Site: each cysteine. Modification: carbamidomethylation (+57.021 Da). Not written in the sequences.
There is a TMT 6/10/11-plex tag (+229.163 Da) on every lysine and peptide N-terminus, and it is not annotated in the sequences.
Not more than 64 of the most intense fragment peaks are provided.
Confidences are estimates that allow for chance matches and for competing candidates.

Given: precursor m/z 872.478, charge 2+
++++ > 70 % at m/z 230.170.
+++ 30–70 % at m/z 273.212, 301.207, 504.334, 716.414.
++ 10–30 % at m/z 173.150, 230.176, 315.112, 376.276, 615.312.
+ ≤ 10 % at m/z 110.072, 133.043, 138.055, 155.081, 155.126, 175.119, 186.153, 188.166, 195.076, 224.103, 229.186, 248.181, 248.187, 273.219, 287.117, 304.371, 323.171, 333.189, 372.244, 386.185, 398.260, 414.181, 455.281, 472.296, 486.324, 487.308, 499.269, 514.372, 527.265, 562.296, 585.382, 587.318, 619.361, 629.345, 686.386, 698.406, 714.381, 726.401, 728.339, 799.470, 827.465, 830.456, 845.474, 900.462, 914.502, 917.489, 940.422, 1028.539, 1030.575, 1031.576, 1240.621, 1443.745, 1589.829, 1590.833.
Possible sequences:
- APGCVLSNPDQK: 99%
Share of listed intensity explained: 73%
Bonds covered: 11 of 11
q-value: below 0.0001
Protein: Nuclear factor 1 C-type (NFIC, P08651)
Position in protein: 101-112
Taxon: Homo sapiens
Precursor neutral mass: 1742.941 Da
Identified fragments:
* 133.043 = immonium C(cam)
* 155.081 = internal-PG
* 230.170 = intact tag
* 273.212 = a1
* 301.207 = b1
* 315.112 = internal-PGC
* 376.276 = y1
* 398.260 = b2
* 414.181 = internal-PGCV
* 455.281 = b3
* 486.324 = y2-H2O
* 487.308 = y2-NH3
* 504.334 = y2
* 527.265 = internal-PGCVL
* 587.318 = a4
* 615.312 = b4
* 619.361 = y3
* 686.386 = a5
* 698.406 = y4-H2O
* 714.381 = b5
* 716.414 = y4
* 799.470 = a6
* 827.465 = b6
* 830.456 = y5
* 900.462 = y6-NH3
* 914.502 = b7
* 917.489 = y6
* 1028.539 = b8
* 1030.575 = y7
* 1031.576 = y7+i
* 1240.621 = b10
* 1443.745 = y11

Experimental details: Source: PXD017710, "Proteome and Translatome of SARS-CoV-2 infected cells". The sample originates from Homo sapiens. Conditions of this sample: run type: fraction series; material: cells; fraction: 4. Proteolysis: trypsin. Data were collected with HCD fragmentation on Q Exactive HF.